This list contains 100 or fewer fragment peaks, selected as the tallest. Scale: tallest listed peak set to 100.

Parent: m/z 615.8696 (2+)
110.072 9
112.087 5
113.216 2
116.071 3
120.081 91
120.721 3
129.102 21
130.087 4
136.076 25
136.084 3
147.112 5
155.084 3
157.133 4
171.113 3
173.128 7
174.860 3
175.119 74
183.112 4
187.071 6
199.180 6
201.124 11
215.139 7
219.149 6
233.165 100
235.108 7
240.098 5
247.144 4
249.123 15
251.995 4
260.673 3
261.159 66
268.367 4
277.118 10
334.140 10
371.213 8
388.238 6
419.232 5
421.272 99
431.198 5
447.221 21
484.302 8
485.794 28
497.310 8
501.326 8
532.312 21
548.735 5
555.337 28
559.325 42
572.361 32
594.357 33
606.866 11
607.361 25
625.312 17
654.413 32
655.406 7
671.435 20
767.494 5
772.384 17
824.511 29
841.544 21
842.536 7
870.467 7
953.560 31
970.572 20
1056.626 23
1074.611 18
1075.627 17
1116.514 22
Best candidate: LFEGLVAIGRR
Chance of being right: 0.99
Elemental formula: C56H95N17O14
Monoisotopic mass: 1229.7244 Da
Error: +0.2 ppm
Backbone bonds with an ion: 9 of 10
Protein match: Ankyrin repeat and death domain-containing protein 1A (ANKDD1A, Q495B1)
Species: Homo sapiens
Precursor neutral mass: 1229.725 Da
Residues the ladder does not order: G9-R10
What each peak is: 233.17 [a2]; 421.27 [y8^2]; 120.08 [F immonium]; 175.12 [y1]; 261.16 [b2]; 559.33 [y10^2]; 654.41 [y6-17]; 572.36 [y5]; 953.56 [y9-17]; 824.51 [y8-17]; 485.79 [y9^2]; 555.34 [y5-17]; 607.36 [p-17^2]; 1056.63 [b10]; 841.54 [y8]; 447.22 [b4]; 970.57 [y9]; 671.44 [y6]; 249.12 [int(FE-28)]; 606.87 [p-18^2]; 334.14 [int(FEG)]; 277.12 [int(FE)]; 371.21 [y3-17]; 501.33 [y4]; 484.30 [y4-17]; 388.24 [y3]; 187.07 [int(EG)]; 419.23 [a4]; 767.49 [y7-17]; 112.09 [R-17 immonium]; 171.11 [int(GL)]

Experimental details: Derived from Homo sapiens. Peptides were fragmented with HCD.